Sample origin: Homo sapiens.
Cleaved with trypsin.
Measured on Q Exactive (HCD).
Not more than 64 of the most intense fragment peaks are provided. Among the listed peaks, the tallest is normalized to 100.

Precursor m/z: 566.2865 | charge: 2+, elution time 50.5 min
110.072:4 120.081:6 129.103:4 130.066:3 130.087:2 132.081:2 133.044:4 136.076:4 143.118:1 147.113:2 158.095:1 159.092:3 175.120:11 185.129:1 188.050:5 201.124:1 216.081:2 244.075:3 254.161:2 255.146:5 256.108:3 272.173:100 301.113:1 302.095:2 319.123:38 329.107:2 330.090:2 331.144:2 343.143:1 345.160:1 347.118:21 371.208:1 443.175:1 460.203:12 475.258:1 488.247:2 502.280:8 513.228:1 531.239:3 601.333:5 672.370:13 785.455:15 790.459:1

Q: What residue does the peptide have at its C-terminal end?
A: That is arginine (R).

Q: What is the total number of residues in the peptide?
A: The peptide has 9 residues.

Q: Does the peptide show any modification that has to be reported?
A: Yes. To be listed: carbamidomethylation on C1.

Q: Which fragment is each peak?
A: 133.044: a1+ | 158.095: y1-NH3+ | 159.092: imm(W) | 175.120: y1+ | 185.129: internal LA | 254.161: y2-H2O+ | 255.146: y2-NH3+ | 272.173: y2+ | 319.123: a2+ | 329.107: b2-H2O+ | 347.118: b2+ | 371.208: internal WLA | 460.203: b3+ | 488.247: y4+ | 513.228: b4-H2O+ | 531.239: b4+ | 601.333: y5+ | 672.370: y6+ | 785.455: y7+

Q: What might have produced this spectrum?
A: C[+57.0215]WLALTDPR
Probability: 99%
Other contenders: n/a

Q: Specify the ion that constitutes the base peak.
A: Assignment for m/z 272.173: y2+, i.e. the last 2 residues (PR), charge 1+.

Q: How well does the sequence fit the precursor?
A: The error is +3.7 ppm, given a calculated m/z of 566.2844.

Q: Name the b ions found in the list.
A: b2, b3 and b4.

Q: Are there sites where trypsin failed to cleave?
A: The peptide contains none.